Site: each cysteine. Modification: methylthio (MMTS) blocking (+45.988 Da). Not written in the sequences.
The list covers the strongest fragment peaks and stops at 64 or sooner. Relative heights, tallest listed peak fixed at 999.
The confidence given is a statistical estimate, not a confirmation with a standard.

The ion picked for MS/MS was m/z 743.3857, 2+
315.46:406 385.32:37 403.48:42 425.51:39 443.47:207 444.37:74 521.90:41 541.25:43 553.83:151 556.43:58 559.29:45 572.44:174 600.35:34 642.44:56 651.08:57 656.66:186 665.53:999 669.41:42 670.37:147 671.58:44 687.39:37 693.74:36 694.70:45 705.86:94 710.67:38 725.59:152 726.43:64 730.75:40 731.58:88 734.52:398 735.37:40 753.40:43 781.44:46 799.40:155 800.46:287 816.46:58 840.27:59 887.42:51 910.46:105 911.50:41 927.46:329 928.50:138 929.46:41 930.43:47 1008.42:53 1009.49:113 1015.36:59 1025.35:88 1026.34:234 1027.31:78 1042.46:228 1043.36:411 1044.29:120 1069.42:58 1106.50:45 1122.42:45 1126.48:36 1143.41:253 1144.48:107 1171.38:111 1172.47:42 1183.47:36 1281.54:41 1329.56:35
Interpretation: GVWTDQENIKPAK (confidence 99%)
Modified residues: none | Formula: C66H104N18O21 | Monoisotopic mass: 1484.7623 Da | Error: -3.7 ppm | Explained intensity: 72% | Bonds covered: 9 of 12 | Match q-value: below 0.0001 | Source protein: Methanethiol oxidase (BEMITA_LOCUS7486, A0A9P0AC30) | Protein positions: 178-190 | Taxon: Bemisia tabaci | Order not shown by the fragments: G1-V2, P11-K13
Ions assigned: 665.53 y11^2; 1043.36 b9; 315.46 y3 or a3; 734.52 precursor-H2O^2; 927.46 y8; 1143.41 y10; 1026.34 b9-NH3; 1042.46 y9; 443.47 y4; 572.44 y10^2; 799.40 y7; 670.37 y6; 928.50 y8 M+1; 1044.29 b9 M+1; 1171.38 b10; 1144.48 y10 M+1; 910.46 y8-NH3; 705.86 y12-H2O^2; 1025.35 b9-H2O or y9-NH3; 1027.31 b9-NH3 M+1; 444.37 y4 M+1; 556.43 y5; 816.46 b7; 930.43 b8; 781.44 y7-H2O; 559.29 b5; 541.25 b5-H2O; 1172.47 b10 M+1; 521.90 y9^2; 911.50 y8-NH3 M+1; 687.39 b6; 1126.48 y10-NH3; 1329.56 y11

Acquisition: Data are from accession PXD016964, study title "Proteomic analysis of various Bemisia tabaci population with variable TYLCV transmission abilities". The sample under study is from Bemisia tabaci. Conditions of this sample: material: whole adult insects; medium: cotton seedlings. Proteins were subjected to digestion with trypsin. The mass spectrometer used for acquisition was LTQ Orbitrap Velos. Fragment tolerance: 0.5 m/z.